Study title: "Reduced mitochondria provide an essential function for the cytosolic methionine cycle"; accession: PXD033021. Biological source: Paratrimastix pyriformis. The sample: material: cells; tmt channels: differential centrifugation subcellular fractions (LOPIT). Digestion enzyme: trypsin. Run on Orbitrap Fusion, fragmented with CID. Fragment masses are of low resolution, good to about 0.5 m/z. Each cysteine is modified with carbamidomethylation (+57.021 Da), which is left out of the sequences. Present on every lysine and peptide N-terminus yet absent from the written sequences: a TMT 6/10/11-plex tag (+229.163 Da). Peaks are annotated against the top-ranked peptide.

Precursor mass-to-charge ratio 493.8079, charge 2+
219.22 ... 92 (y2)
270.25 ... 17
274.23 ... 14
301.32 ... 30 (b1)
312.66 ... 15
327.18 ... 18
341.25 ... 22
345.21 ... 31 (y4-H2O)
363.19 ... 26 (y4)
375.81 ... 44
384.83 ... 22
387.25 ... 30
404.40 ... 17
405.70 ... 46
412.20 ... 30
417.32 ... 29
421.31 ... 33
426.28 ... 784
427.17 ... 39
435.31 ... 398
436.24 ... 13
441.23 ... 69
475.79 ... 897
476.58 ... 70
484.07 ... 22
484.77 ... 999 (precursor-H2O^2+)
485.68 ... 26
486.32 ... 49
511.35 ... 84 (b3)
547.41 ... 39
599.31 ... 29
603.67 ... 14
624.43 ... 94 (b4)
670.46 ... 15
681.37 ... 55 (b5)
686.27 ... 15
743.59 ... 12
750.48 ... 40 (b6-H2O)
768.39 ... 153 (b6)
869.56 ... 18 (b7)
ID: APLLGSTV
Estimated confidence: 99%
PTMs: only the fixed ones | Elemental formula: C42[13C]4H80N9[15N]O13 | Precursor error: +0.2 ppm | Share of listed intensity explained: 36% | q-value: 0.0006 | Precursor neutral mass: 985.601 Da